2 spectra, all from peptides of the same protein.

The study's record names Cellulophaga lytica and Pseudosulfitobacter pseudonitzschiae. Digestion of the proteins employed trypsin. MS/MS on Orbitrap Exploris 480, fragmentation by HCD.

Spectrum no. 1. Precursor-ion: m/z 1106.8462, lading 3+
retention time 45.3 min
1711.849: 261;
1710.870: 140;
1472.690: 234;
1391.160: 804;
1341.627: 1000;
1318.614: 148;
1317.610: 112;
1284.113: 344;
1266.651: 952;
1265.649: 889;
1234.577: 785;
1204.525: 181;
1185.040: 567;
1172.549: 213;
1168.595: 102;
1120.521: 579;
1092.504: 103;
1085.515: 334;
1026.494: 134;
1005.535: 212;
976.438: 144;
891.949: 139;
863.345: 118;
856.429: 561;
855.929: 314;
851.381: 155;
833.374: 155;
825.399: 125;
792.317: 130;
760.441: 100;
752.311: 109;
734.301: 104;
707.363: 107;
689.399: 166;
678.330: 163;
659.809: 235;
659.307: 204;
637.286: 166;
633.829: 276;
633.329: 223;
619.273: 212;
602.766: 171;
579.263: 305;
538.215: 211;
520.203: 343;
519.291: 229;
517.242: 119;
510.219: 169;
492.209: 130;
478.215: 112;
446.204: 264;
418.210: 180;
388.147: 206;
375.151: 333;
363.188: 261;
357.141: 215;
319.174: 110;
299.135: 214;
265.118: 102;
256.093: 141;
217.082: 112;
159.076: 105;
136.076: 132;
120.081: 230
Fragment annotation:
120.081  F immonium
136.076  Y immonium
159.076  b2
217.082  internal TD
256.093  b3-H2O
265.118  internal TY
357.141  b4-H2O
363.188  y3
375.151  b4
478.215  y4
510.219  a5
520.203  b5-H2O
538.215  b5
579.263  y5
619.273  b6-H2O
637.286  b6
678.330  y6
734.301  b7-H2O
752.311  b7
825.399  y7
833.374  b8-H2O
851.381  b8
1026.494  y17²⁺
1085.515  y9
1120.521  y19²⁺
1172.549  y10
1185.040  y20²⁺
1234.577  y21²⁺
1284.113  y22²⁺
1341.627  y23²⁺
1391.160  y24²⁺
1472.690  y25²⁺
Candidates:
- GTDTYVDVVEGMQFDRGYLSPYFVTDSEK (very high)

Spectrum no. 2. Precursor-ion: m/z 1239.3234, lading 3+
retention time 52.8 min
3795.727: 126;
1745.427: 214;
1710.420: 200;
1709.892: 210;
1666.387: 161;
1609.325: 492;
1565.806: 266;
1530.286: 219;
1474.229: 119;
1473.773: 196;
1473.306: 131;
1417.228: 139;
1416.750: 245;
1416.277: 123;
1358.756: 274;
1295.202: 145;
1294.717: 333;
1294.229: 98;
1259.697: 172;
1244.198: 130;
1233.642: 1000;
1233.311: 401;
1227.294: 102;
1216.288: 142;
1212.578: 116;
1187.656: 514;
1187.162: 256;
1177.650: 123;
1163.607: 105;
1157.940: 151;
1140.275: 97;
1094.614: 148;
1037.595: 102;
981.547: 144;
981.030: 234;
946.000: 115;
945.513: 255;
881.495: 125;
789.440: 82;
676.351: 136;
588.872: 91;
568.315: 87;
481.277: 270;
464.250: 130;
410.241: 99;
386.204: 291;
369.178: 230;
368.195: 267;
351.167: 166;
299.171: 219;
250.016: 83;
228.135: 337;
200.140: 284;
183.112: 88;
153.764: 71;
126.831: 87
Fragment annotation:
200.140  a2
228.135  b2
299.171  b3
368.195  b4-H2O
369.178  b4-NH3
386.204  b4
481.277  b5-H2O
568.315  b6-H2O
676.351  y6
789.440  y7
881.495  y17²⁺
945.513  y9
981.030  y19²⁺
1037.595  y20²⁺
1163.607  y34³⁺
1187.162  y23²⁺
1187.656  y23²⁺ iso1
1233.311  parent-H2O³⁺
1233.642  parent-NH3³⁺
1259.697  y12
1294.229  y25²⁺
1358.756  y13
1416.277  y27²⁺
1473.306  y28²⁺
1530.286  y29²⁺
1565.806  y30²⁺
1609.325  y31²⁺
Candidates:
- QVASISANNDETIGELIAQAFGKVGKEGVITVEEAK (very high)

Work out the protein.
Chaperonin GroEL (groEL, F0RCC5, Cellulophaga lytica).

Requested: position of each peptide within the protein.
QVASISANNDETIGELIAQAFGKVGKEGVITVEEAK (146-181), GTDTYVDVVEGMQFDRGYLSPYFVTDSEK (182-210).

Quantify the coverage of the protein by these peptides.
Sequence coverage is 12% (65 of 544 residues).